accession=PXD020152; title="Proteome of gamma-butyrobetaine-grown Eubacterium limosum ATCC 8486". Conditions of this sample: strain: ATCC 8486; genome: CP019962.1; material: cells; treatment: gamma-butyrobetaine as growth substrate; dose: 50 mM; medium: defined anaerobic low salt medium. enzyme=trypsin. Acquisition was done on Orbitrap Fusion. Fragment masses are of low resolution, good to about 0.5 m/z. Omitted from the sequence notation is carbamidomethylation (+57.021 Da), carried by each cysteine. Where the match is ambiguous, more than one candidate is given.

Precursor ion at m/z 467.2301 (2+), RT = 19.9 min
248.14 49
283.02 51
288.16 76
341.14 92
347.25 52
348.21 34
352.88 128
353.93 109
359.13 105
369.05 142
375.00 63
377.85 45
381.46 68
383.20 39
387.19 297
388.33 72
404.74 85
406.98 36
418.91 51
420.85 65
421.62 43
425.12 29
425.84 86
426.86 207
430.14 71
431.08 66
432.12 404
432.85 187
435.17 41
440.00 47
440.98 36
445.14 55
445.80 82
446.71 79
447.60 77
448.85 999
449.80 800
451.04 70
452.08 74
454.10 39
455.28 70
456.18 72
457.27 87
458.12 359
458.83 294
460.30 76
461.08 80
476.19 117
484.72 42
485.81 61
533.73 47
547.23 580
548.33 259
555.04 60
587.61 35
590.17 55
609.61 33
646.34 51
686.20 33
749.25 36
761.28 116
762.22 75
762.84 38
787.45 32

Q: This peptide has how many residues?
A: It has 9 residues.

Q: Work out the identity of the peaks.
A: 547.23 y5; 387.19 b4; 548.33 y5 13C; 369.05 b4-H2O; 476.19 y4; 761.28 y7; 359.13 a4; 288.16 b3; 762.22 y7 13C; 388.33 b4 13C; 347.25 y3; 646.34 y6; 248.14 y2; 686.20 b7

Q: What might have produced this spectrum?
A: GDDVAEVTK, very strong